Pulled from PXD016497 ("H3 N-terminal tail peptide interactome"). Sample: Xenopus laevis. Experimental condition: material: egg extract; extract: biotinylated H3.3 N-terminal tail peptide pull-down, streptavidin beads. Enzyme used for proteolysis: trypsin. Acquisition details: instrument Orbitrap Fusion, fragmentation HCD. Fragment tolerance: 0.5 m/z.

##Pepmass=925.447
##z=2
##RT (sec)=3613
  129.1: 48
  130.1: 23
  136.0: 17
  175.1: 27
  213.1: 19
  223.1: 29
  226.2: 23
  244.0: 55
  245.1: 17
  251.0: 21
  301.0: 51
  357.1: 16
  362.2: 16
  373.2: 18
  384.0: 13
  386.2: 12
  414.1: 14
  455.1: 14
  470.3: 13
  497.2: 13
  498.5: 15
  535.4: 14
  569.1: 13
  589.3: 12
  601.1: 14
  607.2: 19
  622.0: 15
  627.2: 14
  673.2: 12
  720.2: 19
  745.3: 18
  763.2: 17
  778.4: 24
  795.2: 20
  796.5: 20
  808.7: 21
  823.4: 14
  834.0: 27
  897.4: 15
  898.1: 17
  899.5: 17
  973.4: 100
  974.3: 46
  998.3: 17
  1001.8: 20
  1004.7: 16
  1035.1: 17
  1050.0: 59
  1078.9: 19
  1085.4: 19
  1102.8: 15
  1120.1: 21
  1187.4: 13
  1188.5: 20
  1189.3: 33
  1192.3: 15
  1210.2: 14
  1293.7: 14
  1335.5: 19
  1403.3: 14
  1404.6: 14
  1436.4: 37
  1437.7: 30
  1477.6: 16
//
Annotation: 763.2 y_7 | 973.4 y_9 | 1188.5 y_11 | 1335.5 y_12 | 1436.4 y_13 | 244.0 b_2 | 301.0 b_3 | 414.1 b_4 | 129.1 y_1-H2O | 745.3 y_7-H2O | 497.2 b_5-H2O | 974.3 y_9 isotope
Best match: NEGITFSQPLVEDDTGK [0.99]
Mods: none; Bonds covered: 7 of 16; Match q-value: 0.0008; Residues the ladder does not order: N1-E2, S7-Q8, P9-L10, V11-K17